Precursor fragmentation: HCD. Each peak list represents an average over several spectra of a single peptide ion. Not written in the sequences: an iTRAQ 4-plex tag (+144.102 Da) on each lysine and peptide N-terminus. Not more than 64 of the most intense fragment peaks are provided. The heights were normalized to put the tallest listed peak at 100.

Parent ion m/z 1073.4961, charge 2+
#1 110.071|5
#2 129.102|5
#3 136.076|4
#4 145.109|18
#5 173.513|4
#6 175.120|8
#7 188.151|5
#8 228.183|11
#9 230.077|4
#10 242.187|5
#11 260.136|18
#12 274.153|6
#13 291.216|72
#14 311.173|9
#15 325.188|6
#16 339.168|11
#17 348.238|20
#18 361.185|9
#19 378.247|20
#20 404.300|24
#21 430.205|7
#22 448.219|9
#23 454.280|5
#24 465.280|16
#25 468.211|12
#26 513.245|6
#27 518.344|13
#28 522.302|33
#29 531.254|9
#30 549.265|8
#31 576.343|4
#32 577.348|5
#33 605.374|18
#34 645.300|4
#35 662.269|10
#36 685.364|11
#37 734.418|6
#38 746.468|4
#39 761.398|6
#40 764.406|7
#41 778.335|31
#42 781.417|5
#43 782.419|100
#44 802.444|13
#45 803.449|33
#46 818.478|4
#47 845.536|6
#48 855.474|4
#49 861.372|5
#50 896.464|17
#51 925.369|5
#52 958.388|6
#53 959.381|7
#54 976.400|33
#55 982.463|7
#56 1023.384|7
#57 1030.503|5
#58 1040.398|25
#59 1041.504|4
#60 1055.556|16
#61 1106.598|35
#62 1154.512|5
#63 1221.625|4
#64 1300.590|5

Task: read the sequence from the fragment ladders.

Precursor record: m/z 1073.4961 | charge 2+ | neutral mass 2144.978 Da.

Reading from the C-terminal end, the y series starts at water plus a proton (19.018):
y1 291.216: +272.198 = K(+144.10)
y2 378.247: +87.031 = S
y3 465.280: +87.033 = S
y4 522.302: +57.022 = G
y5 685.364: +163.062 = Y
y6 782.419: +97.055 = P
y7 896.464: +114.045 = N
y9 1106.598: +210.134 = a gap that could be L/I + P
y10 1221.625: +115.027 = D
Last y -> MH+ (whole peptide): 924.36 = residues not identified by this step

Reading from the N-terminal end, the b series starts at a proton (1.007):
b1 260.136: +259.129 = D with the terminal +144.10
b2 361.185: +101.049 = T
b3 448.219: +87.034 = S
b4 549.265: +101.046 = T
b6 778.335: +229.070 = a gap that could be D + N
b7 925.369: +147.034 = M(+15.99)
b8 1040.398: +115.029 = D

Result: DTST[gap 229.070]M(ox)D[gap 210.134]NPYGSSK, incomplete where a mass is shown.

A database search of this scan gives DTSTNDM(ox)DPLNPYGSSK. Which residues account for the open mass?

229.070 = ND (calculated 229.070)
210.134 = PL (calculated 210.137)
Whole peptide: calculated 2144.978 Da, measured 2144.978.

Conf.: very strong
Matched peaks: y6 (782.42) | y1 (291.22) | y9 (1106.60) | b8-CH4SO (976.40) | y4 (522.30) | b6 (778.34) | b8 (1040.40) | y2 (378.25) | whole tag (145.11) | b1 (260.14) | y7 (896.46) | y3 (465.28) | y5 (685.36) | b3 (448.22) | b2 (361.19) | b4-H2O (531.25) | b4 (549.27) | b3-H2O (430.21) | y6-H2O (764.41) | int. PLN (325.19) | b11-CH4SO (1300.59) | b7-CH4SO (861.37) | b7 (925.37) | Y immonium (136.08) | y10 (1221.63) | b5-H2O (645.30) | int. ND (230.08) | precursor-CH4SO²⁺ (1041.50)